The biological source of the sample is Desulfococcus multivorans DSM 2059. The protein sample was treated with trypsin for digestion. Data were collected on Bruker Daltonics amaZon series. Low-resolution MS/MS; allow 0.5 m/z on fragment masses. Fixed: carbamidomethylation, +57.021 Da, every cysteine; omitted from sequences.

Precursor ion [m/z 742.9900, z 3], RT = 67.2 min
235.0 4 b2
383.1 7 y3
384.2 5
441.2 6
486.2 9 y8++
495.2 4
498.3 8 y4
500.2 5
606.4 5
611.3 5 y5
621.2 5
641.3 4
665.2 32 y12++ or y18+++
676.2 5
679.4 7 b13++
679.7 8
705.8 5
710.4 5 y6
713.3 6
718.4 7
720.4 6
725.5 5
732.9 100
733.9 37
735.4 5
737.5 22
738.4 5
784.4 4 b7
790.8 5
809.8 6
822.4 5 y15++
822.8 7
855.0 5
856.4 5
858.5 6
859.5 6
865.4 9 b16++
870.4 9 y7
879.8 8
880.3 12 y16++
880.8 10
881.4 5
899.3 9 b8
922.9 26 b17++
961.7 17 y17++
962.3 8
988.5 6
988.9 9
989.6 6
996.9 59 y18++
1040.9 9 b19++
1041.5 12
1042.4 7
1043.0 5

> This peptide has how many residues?
A total of 20 residues.

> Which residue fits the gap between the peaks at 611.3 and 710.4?
The match is valine (V): gap 99.1, residue mass 99.1.

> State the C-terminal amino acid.
Lysine, i.e. K.

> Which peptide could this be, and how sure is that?
AYAYDEADKGGDTCVIDVHK
How sure: 0.99